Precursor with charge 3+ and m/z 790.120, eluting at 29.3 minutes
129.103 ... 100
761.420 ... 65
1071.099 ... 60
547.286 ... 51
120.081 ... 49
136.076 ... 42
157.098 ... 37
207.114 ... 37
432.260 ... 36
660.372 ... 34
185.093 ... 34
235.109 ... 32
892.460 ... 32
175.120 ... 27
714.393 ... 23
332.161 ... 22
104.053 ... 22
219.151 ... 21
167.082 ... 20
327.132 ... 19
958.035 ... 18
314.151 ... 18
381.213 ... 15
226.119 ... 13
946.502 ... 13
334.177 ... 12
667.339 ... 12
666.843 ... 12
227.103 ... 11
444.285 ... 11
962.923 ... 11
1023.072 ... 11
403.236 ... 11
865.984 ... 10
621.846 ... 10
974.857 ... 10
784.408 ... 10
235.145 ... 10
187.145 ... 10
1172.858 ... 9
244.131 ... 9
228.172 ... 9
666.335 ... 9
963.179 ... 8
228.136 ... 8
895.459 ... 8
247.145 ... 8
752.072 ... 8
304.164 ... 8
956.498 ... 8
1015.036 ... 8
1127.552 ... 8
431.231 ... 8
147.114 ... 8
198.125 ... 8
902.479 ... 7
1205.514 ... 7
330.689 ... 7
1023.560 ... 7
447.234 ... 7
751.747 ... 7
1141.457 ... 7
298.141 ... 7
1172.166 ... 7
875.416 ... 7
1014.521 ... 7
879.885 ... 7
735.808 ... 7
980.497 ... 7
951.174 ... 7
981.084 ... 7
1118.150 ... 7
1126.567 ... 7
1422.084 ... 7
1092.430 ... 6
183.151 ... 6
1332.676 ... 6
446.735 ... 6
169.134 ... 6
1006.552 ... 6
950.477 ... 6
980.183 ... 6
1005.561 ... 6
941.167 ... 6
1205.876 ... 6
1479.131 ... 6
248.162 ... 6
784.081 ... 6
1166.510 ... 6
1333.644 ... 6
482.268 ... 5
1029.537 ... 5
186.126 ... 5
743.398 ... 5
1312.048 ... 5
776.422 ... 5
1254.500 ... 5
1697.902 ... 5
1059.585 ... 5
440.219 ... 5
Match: KVPEALAILRFTPNGSTEPVTK (90%)
Modifications: none; Formula: C107H178N28O32; Theoretical neutral mass: 2367.3162 Da; Share of listed intensity explained: 27%; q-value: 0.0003; Source protein: Large ribosomal subunit protein uL22 (rplV, A0A8S0XAN2); Position in protein: 28-49; Neutral mass: 2367.338 Da; Residues the ladder does not order: K1-V2, P3-E4, A5-L6, A7-T12, P13-G15, S16-E18, P19-V20
Fragment assignments:
120.081	imm. F
129.103	y1-H2O
147.114	y1
228.172	b2
248.162	y2
381.213	y7++
444.285	y4
714.393	y20+++
743.398	y7-H2O
761.420	y7
865.984	y16++
958.035	y18++
1029.537	y10
1071.099	y20++

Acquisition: The sample derives from Acididesulfobacillus acetoxydans. Sample details: strain: DSM 29876; material: cells; medium: anoxic basal medium with glycerol and yeast extract; time: mid-exponential phase; treatment: sulfate as electron acceptor (20 mM sulfate). The digestion used trypsin. For these measurements the instrument was Orbitrap Exploris 480 and fragmentation was done by HCD.